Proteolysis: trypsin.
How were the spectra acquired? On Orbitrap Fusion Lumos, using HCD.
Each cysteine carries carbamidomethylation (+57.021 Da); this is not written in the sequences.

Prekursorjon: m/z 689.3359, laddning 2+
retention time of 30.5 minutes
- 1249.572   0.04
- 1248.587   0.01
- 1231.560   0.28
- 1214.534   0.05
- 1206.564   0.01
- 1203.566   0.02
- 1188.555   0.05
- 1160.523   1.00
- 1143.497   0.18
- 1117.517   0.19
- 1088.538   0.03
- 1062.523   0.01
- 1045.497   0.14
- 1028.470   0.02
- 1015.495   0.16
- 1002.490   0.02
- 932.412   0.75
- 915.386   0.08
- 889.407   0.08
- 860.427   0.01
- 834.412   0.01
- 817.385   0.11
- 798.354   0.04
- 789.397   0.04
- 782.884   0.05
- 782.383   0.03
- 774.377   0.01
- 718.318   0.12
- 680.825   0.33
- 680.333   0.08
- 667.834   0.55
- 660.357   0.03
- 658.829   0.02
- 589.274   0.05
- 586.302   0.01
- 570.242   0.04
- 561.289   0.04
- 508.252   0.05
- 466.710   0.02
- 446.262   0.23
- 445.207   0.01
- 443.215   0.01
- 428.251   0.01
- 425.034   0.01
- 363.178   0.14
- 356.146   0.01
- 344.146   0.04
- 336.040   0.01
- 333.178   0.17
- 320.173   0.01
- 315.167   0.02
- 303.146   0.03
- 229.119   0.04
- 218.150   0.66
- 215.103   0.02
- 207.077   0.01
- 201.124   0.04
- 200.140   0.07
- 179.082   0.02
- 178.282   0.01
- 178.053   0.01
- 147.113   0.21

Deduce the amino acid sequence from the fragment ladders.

At charge 2+, a precursor m/z of 689.3359 gives a neutral mass of 1376.657 Da.

y ladder (C-terminus first), start = water + proton (19.018):
y1 147.113: +128.095 = K
y2 218.150: +71.037 = A
y3 333.178: +115.028 = D
y4 446.262: +113.084 = L/I
y5 561.289: +115.027 = D
y6 660.357: +99.068 = V
y7 789.397: +129.040 = E
y9 1015.495: +226.098 = perhaps E + P (order unknown)
Whole peptide (MH+) minus the last y ion: 362.17 = an unread stretch

We read the b series from the N-terminus, starting from a proton (1.007):
b1 207.077: +206.070 = Y with the terminal +43.01
b2 363.178: +156.101 = R
b4 589.274: +226.096 = perhaps E + P (order unknown)
b5 718.318: +129.044 = E
b6 817.385: +99.067 = V
b7 932.412: +115.027 = D
b8 1045.497: +113.085 = L/I
b9 1160.523: +115.026 = D
b10 1231.560: +71.037 = A
Step from the last b ion to MH+ less water: 128.09 = K

What the steps support is (+43.01)-YR<gap 226.096>EVDLDAK; they leave the rest open. Any L could be I.

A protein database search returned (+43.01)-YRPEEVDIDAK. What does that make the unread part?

226.096 Da is PE, whose residues add up to 226.095.
The whole peptide comes to 1376.657 Da, against 1376.657 measured.

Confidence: 85%
Peak labels:
m/z 147.113: y1 +K
m/z 218.150: y2 +A
m/z 333.178: y3 +D
m/z 446.262: y4 +I
m/z 561.289: y5 +D
m/z 660.357: y6 +V
m/z 789.397: y7 +E
m/z 1015.495: y9 +PE
m/z 508.252: y9++
m/z 586.302: y10++ +R
m/z 207.077: b1 +(+43.01)-Y
m/z 363.178: b2 +R
m/z 589.274: b4 +PE
m/z 718.318: b5 +E
m/z 817.385: b6 +V
m/z 932.412: b7 +D
m/z 466.710: b7++
m/z 1045.497: b8 +I
m/z 1160.523: b9 +D
m/z 1231.560: b10 +A
m/z 200.140: y2-H2O
m/z 201.124: y2-NH3
m/z 315.167: y3-H2O
m/z 428.251: y4-H2O
m/z 915.386: b7-NH3
m/z 1028.470: b8-NH3
m/z 1143.497: b9-NH3
m/z 1214.534: b10-NH3
m/z 179.082: a1
m/z 1203.566: a10
m/z 680.333: p-H2O++
m/z 680.825: p-NH3++
m/z 215.103: int VD
m/z 229.119: int EV
m/z 344.146: int EVD
m/z 356.146: int PEE
m/z 443.215: int VDID
m/z 570.242: int PEEVD